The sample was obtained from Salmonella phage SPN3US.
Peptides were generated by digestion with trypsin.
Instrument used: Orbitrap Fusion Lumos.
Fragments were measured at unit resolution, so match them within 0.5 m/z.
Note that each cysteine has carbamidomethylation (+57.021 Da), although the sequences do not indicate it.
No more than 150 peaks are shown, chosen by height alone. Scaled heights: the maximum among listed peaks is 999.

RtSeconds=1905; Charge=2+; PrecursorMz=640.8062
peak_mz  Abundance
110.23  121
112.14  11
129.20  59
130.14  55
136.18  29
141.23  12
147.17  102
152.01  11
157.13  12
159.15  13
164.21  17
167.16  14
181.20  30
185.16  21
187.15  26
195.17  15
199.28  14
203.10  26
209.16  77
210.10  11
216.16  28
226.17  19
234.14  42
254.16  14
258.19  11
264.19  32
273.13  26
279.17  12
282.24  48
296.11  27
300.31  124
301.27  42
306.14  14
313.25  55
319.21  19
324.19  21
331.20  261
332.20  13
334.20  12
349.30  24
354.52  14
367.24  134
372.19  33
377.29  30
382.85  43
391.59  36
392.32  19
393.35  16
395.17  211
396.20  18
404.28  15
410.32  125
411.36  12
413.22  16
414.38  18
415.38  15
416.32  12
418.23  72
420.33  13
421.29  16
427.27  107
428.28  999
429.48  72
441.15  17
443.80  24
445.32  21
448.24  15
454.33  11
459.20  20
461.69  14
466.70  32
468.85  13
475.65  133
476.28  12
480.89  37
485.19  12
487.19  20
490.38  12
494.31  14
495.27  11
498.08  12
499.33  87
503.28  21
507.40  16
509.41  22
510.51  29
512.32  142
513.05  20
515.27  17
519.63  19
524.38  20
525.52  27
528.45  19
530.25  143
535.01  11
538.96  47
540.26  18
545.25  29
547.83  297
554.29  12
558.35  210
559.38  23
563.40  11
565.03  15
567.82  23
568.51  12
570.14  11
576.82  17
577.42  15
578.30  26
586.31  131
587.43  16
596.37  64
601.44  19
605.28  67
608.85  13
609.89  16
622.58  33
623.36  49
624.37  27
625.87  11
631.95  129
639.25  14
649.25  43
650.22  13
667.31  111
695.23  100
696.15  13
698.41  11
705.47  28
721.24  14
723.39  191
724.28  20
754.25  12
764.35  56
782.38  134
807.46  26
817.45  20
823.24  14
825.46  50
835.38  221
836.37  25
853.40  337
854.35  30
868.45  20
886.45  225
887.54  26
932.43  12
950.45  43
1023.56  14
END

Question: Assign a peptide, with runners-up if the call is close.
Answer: ADAHYHSAPPSK
ID confidence: secure

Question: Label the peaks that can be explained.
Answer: 147.17 (y1); 234.14 (y2); 331.20 (y3); 428.28 (y4); 499.33 (y5); 586.31 (y6); 723.39 (y7); 886.45 (y8); 512.32 (y9++); 547.83 (y10++); 605.28 (y11++); 187.15 (b2); 395.17 (b4); 558.35 (b5); 695.23 (b6); 782.38 (b7); 853.40 (b8); 427.27 (b8++); 950.45 (b9); 129.20 (y1-H2O); 216.16 (y2-H2O); 313.25 (y3-H2O); 410.32 (y4-H2O); 705.47 (y7-H2O); 764.35 (b7-H2O); 835.38 (b8-H2O); 367.24 (a4); 530.25 (a5); 667.31 (a6); 631.95 (precursor-H2O++); 110.23 (immonium H); 136.18 (immonium Y); 396.20 (b4 13C); 411.36 (y4-H2O 13C); 429.48 (y4 13C); 559.38 (b5 13C); 587.43 (y6 13C); 696.15 (b6 13C); 724.28 (y7 13C); 836.37 (b8-H2O 13C); 854.35 (b8 13C); 887.54 (y8 13C)

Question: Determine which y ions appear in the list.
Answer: y1, y2, y3, y4, y5, y6, y7, y8, y9, y10 and y11.

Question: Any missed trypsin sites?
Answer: Zero missed sites.

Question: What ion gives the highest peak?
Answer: That peak, m/z 428.28, is y4: the last 4 residues (PPSK), charge 1+.

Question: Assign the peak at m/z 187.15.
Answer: The ion at m/z 187.15 is b2, corresponding to the first 2 residues (AD), charge 1+.